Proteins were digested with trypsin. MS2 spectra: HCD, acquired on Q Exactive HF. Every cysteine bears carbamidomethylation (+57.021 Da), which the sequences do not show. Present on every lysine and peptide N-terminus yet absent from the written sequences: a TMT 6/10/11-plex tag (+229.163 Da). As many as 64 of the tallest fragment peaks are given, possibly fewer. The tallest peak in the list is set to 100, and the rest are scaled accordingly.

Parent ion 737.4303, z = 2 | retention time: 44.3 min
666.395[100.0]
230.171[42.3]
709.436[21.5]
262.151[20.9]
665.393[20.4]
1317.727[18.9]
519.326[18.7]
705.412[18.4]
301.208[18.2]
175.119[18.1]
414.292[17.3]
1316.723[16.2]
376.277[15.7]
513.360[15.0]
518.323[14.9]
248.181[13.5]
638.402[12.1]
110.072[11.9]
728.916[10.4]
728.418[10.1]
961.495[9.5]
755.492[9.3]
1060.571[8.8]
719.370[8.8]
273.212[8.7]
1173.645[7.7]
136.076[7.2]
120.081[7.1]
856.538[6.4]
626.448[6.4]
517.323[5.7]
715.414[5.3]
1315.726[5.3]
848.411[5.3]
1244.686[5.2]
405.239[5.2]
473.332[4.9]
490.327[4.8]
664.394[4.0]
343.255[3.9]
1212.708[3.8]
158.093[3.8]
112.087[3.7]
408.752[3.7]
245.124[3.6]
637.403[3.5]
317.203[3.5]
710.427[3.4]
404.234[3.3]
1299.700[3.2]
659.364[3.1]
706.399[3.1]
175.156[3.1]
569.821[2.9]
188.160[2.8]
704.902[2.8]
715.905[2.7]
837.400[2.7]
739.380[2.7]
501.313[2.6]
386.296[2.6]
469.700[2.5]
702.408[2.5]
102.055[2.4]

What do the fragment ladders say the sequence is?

The precursor, m/z 737.4303 with charge state 2+, has neutral mass 1472.846 Da.

y fragments, read from the C-terminus, starting with one water and one proton (19.018):
y1 175.119: +156.101 = R
y2 262.151: +87.032 = S
y? 719.370: +457.219 = an unresolved gap
y? 848.411: +129.041 = E
y? 961.495: +113.084 = L/I
y? 1060.571: +99.076 = V
y? 1173.645: +113.074 = L/I
Step from the final y ion to the whole peptide (MH+): 300.21 = A with the terminal +229.16

b ladder from the N-terminus, baseline proton = 1.007:
b1 301.208: +300.201 = A with the terminal +229.16
b2 414.292: +113.084 = L/I
b3 513.360: +99.068 = V
b4 626.448: +113.088 = L/I
b5 755.492: +129.044 = E
b6 856.538: +101.046 = T
b? 1212.708: +356.170 = an unresolved gap
The last b ion falls 243.13 short of MH+ minus water, which corresponds to perhaps R + S (order unknown)

Sequence with mass gaps: ALVLET[gap 356.170]SR. Read L as L or I.

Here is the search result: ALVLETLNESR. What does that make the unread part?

Gap 356.170 -> LNE (356.170)
Its calculated mass is 1472.840 Da, and the precursor gives 1472.846.

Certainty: 99%
Peak annotations: imm E (102.06), imm R-NH3 (112.09), y1-NH3 (158.09), y1 (175.12), tag ion (230.17), y2-NH3 (245.12), y2 (262.15), a1 (273.21), b1 (301.21), a2 (386.30), b2 (414.29), b3 (513.36), b4 (626.45), y6 (719.37), precursor-H2O++ (728.42), precursor-NH3++ (728.92), b5 (755.49), y7 (848.41), b6 (856.54), y8 (961.50), y9 (1060.57), y10 (1173.65), b9 (1212.71)